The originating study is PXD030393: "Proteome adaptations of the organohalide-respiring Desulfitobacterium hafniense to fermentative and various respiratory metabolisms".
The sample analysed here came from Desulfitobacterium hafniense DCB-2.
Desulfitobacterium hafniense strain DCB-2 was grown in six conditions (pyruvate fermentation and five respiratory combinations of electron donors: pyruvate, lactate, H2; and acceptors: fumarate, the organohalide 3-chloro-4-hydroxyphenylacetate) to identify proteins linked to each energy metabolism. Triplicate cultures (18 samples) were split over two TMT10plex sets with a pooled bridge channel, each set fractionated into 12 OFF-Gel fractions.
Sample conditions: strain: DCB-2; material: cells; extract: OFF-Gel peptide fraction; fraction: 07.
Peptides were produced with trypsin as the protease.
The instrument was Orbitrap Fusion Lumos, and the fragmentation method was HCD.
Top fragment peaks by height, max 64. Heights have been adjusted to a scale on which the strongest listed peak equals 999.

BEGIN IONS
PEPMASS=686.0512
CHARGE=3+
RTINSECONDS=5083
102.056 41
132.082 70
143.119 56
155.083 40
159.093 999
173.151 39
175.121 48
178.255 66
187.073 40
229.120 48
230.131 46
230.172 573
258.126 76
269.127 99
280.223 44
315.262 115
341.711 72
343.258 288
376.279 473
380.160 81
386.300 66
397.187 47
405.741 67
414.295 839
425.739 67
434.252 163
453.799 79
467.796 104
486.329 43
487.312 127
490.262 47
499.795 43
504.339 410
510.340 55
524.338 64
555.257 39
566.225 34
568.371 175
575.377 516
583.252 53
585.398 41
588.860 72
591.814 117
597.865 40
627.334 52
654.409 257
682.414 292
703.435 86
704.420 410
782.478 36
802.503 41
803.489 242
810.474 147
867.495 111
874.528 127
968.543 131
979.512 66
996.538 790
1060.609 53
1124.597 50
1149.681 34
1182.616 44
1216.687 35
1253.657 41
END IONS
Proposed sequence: (+229.16)-LAPGNQGEWAVQ(+0.98)AQK(+229.16) (confidence 99%)
Mods: a TMT 6/10/11-plex tag on the N-terminus, deamidation on Q12 and a TMT 6/10/11-plex tag on K15
Formula: C86[13C]8H148N22[15N]2O27
Intensity explained: 79%
Bond coverage: 13 of 14
Source protein: Major membrane immunogen, membrane-anchored lipoprotein (Dhaf_1503, B8FP30)
Location: 353-367
Taxon: Desulfitobacterium hafniense
Neutral mass: 2055.132 Da
Fragment annotation: y1 +K(+229.16) 376.279, y2 +Q 504.339, y3 +A 575.377, y4 +Q(+0.98) 704.420, y5 +V 803.489, y6 +A 874.528, y7 +W 1060.609, b1 +(+229.16)-L 343.258, b2 +A 414.295, b4 +PG 568.371, b5 +N 682.414, b6 +Q 810.474, b7 +G 867.495, b8 +E 996.538, b9 +W 1182.616, b10 +A 1253.657, y2-18 486.329, y2-17 487.312, b8-17 979.512, a1 315.262, a2 386.300, a6 782.478, a8 968.543, internal PG 155.083, internal GE 187.073, internal VQ(+0.98) 229.120, internal WA-28 230.131, internal WA 258.126, internal PGN 269.127, internal PGNQ 397.187, internal PGNQGE 583.252, immonium E 102.056, immonium W 159.093, whole tag 230.172